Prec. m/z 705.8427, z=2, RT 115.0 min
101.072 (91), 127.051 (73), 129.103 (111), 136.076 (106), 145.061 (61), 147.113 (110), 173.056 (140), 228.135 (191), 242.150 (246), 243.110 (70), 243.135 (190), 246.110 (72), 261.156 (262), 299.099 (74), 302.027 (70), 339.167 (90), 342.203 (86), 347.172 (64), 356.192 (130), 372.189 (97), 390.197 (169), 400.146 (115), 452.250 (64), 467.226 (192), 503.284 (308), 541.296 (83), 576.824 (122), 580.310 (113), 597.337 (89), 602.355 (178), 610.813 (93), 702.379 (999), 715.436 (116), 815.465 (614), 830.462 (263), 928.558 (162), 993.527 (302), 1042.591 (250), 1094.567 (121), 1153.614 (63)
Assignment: GDSGTYDLVLENK
Probability: 99%
Molecular formula: C60H95N15O24 | Monoisotopic mass: 1409.6674 Da | Backbone bonds with an ion: 10 of 12 | From protein: Titin (TTN, Q8WZ42) | Order not shown by the fragments: G1-D2, S3-G4
Annotated peaks:
mz,ion
503.284,y4
993.527,y8
830.462,y7
261.156,y2
602.355,y5
390.197,y3
173.056,b2
1094.567,y9
715.436,y6
400.146,b5-H2O
129.103,y1-H2O
147.113,y1
136.076,Imm-Y
372.189,y3-H2O
610.813,y11-H2O++
342.203,internal VLE
299.099,b4-H2O
246.110,internal SGT
145.061,a2
Probably mixed in: GALQNIIPASTGAAK, 2+, precursor 706.40. Ions: b3 242.150, b6 597.337, y8 702.379, y9 815.465, y11 1042.591

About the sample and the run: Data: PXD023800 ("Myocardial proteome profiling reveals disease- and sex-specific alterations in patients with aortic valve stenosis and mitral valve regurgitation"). Biological source: Homo sapiens. Experimental condition: run type: pooled QC; method: Q Exactive HF-X, label-free data-dependent acquisition, unfractionated. Enzyme: trypsin. The fragments were produced by HCD.